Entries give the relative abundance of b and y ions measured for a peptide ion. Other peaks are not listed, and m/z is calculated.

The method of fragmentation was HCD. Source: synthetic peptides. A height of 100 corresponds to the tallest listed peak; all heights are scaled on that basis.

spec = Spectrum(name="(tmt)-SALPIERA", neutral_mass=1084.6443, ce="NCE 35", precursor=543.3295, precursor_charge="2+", moz=[246.1561, 317.2022, 388.2393, 498.8056, 501.3234, 585.3355, 698.4196, 711.4603, 769.4567, 840.5028], h=[28, 12, 23, 34, 100, 30, 11, 29, 11, 32], assignment=["y2", "b1", "b2", "b7++", "b3", "y5", "y6", "b5", "y7", "b6"])

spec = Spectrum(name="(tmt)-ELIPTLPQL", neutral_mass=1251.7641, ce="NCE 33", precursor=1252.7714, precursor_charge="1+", moz=[260.1605, 357.2133, 359.2128, 470.2973, 472.2969, 585.3809, 668.3978, 682.4337, 783.4814, 896.5654, 1121.6768], h=[1, 33, 17, 3, 58, 100, 10, 3, 26, 24, 1], assignment=["y2", "y3", "b1", "y4", "b2", "b3", "y6", "b4", "b5", "b6", "b8"])

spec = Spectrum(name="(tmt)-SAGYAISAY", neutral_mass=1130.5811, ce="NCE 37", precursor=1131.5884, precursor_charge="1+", moz=[182.0812, 253.1183, 317.2022, 388.2393, 445.2608, 608.3242, 679.3613, 792.4453, 879.4774, 950.5145], h=[2, 1, 23, 20, 53, 100, 87, 20, 11, 2], assignment=["y1", "y2", "b1", "b2", "b3", "b4", "b5", "b6", "b7", "b8"])

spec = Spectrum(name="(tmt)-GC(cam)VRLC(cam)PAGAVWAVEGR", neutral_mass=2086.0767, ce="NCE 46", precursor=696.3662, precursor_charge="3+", moz=[175.1190, 232.1404, 287.1917, 351.6996, 361.1830, 408.2416, 444.2403, 447.2223, 460.2514, 488.2569, 531.2885, 536.7833, 546.2907, 572.3019, 600.8126, 636.3311, 685.8654, 702.3918, 717.3679, 778.9050, 815.4759, 816.4363, 887.4734, 944.4948, 975.5065, 1015.5320, 1112.5847, 1200.6179, 1271.6550, 1272.6154, 1370.7234], h=[62, 100, 15, 22, 16, 3, 3, 63, 13, 13, 26, 3, 26, 9, 55, 73, 32, 4, 23, 3, 3, 10, 5, 14, 3, 7, 23, 4, 5, 10, 3], assignment=["y1", "y2", "b1", "b4++", "y3", "b5++", "y8++", "b2", "y4", "b6++", "y5", "b7++", "b3", "b8++", "b9++", "b10++", "b11++", "b4", "y6", "b12++", "b5", "y7", "y8", "y9", "b6", "y10", "y11", "b9", "b10", "y12", "b11"])